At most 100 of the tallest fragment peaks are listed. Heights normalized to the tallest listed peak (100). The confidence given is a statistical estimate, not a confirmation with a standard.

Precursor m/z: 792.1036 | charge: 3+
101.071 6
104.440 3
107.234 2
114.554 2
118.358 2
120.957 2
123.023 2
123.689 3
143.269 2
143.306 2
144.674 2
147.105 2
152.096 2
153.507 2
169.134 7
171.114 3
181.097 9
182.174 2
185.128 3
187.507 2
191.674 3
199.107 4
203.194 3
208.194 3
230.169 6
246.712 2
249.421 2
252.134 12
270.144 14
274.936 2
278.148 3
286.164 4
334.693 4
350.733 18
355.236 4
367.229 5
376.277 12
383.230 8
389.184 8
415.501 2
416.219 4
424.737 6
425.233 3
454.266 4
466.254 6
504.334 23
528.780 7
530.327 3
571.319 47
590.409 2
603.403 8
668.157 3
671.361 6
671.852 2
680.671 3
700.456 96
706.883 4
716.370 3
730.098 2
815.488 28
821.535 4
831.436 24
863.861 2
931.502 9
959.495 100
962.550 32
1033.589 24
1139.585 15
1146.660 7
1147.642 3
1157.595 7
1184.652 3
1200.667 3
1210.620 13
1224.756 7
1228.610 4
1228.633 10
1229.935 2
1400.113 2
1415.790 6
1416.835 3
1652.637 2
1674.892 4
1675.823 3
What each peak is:
- y1 +K[+229.1629], 376.277
- y2 +Q, 504.334
- y3 +V, 603.403
- y4 +P, 700.456
- y4++, 350.733
- y5 +D, 815.488
- y6 +F, 962.550
- y7 +A, 1033.589
- b1 +[+229.1629]-H, 367.229
- b3 +GF, 571.319
- b3++, 286.164
- b4++ +P, 334.693
- b5 +Y, 831.436
- b5++, 416.219
- b6 +Q, 959.495
- b7++ +P, 528.780
- b8 +T, 1157.595
- b9 +A, 1228.633
- b10++ +L, 671.361
- b11++ +A, 706.883
- b8-H2O, 1139.585
- b9-H2O, 1210.620
- a6, 931.502
- int PT-CO, 171.114
- int PT-H2O, 181.097
- int AL, 185.128
- int PT, 199.107
- int PTA-H2O, 252.134
- int PTA, 270.144
- int PTAL, 383.230
- int PYQ, 389.184
- int PTALA, 454.266
- Imm-Q, 101.071
- tag ion, 230.169
Best hit: [+229.1629]-HGFPYQPTALAFDPVQK[+229.1629]
P(correct): 99%
Calculated monoisotopic mass: 2373.2887 Da; Explained intensity: 79%; Backbone bonds with an ion: 15 of 16; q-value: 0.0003; From protein: Syntaxin-binding protein 5-like (Stxbp5l, Q5DQR4)

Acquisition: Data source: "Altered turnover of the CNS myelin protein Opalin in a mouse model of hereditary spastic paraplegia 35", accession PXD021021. Organism: Mus musculus. Conditions of this sample: material: brain myelin; mixed conditions: wild type and FA2H knockout at 6, 13 and 17 months. Protease for the digest: trypsin. MS used: LTQ Orbitrap Velos. Processing: isotope clusters collapsed and converted to charge 1; other peaks left as measured.